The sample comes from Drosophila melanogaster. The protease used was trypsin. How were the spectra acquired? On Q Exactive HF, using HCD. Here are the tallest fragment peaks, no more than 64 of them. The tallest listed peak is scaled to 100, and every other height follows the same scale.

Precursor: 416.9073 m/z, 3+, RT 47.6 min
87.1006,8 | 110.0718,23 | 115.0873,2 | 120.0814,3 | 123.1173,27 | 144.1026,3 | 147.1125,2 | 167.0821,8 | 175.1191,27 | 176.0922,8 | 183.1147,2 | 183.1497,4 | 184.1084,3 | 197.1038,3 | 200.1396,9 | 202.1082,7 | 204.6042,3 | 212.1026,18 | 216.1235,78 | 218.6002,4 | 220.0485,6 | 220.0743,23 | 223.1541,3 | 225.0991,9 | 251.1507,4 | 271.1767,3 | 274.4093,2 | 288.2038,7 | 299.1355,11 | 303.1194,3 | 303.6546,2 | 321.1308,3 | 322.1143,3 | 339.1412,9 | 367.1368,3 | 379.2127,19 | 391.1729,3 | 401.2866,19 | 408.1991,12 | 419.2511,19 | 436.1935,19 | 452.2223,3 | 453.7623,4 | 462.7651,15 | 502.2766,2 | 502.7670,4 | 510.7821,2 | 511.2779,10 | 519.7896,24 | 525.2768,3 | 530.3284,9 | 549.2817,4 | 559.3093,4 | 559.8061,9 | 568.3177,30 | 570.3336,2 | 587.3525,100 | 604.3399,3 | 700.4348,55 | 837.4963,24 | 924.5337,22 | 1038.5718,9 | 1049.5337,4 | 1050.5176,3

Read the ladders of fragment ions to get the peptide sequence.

The precursor ion (m/z 416.9073, charge 3+) has a neutral mass of 1247.700 Da.

y ions read from the C-terminal end; the starting point is water plus a proton (19.018):
y1 175.1191: +156.1013 = R
y2 288.2038: +113.0847 = L/I
y3 401.2866: +113.0828 = L/I
y4 530.3284: +129.0418 = E
y5 587.3525: +57.0241 = G
y6 700.4348: +113.0823 = L/I
y7 837.4963: +137.0615 = H
y8 924.5337: +87.0374 = S
y9 1038.5718: +114.0381 = N
Spacing between the final y ion and MH+: 210.14 = tentatively L/I + P, order unknown

These steps get as far as [210.14 Da]NSHLGELLR, leaving the gaps open. Any L could be I.

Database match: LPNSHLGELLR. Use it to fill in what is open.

LP weighs 210.137, for the gap of 210.14.
Total: 1247.699 Da calculated, 1247.700 Da from the precursor.

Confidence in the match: 0.99
Peak labels:
ion	m/z
imm. H	110.07
y1	175.12
a2	183.15
int(PN-CO)	184.11
int(SH-CO)	197.10
int(PN)	212.10
int(HL-CO)	223.15
int(SH)	225.10
int(HL)	251.15
y2-NH3	271.18
y2	288.20
int(PNS)	299.14
int(NSH-H2O)	321.13
int(NSH)	339.14
y10+++	379.21
y3	401.29
y7++	419.25
int(PNSH)	436.19
y8-H2O++	453.76
y8++	462.77
y9-H2O++	510.78
y9-NH3++	511.28
y9++	519.79
y4	530.33
b5	549.28
y10-H2O++	559.31
y10-NH3++	559.81
y10++	568.32
y5-NH3	570.33
y5	587.35
y6	700.43
y7	837.50
y8	924.53
y9	1038.57